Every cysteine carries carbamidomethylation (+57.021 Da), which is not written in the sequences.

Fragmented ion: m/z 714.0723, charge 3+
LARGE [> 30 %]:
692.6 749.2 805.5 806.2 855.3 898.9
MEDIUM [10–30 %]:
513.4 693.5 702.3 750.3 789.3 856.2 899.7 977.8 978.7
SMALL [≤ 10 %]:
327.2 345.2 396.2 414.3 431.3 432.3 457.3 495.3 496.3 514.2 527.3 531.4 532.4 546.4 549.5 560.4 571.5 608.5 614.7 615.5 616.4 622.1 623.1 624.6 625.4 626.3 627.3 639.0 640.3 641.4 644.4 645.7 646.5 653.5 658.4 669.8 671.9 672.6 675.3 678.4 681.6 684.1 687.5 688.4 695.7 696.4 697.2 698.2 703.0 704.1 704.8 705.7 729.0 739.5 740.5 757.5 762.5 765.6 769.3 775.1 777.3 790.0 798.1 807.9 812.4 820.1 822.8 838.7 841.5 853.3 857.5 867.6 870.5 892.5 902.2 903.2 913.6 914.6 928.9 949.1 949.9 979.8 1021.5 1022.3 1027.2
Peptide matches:
1) VSGTSVLLPN[Deamidated]GMVLLINGAKR (0.25)
2) VSGTSVLLPNGMVLLIN[Deamidated]GAKR (0.15)
Too few site-determining ions to place the modification firmly.
Assignments, taking the likeliest candidate: {"345.2": "b4", "431.3": "y4", "513.4": "b6-H2O", "514.2": "b6-H2O iso1", "644.4": "b7", "658.4": "y6", "692.6": "y13++", "749.2": "y14++", "757.5": "b8", "805.5": "y15++", "855.3": "y16++", "898.9": "y17++", "977.8": "y19++"}

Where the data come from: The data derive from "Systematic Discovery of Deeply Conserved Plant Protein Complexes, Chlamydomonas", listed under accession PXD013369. The analysed material came from Chlamydomonas reinhardtii. The digestion used trypsin. Fragment masses are of low resolution, good to about 0.5 m/z.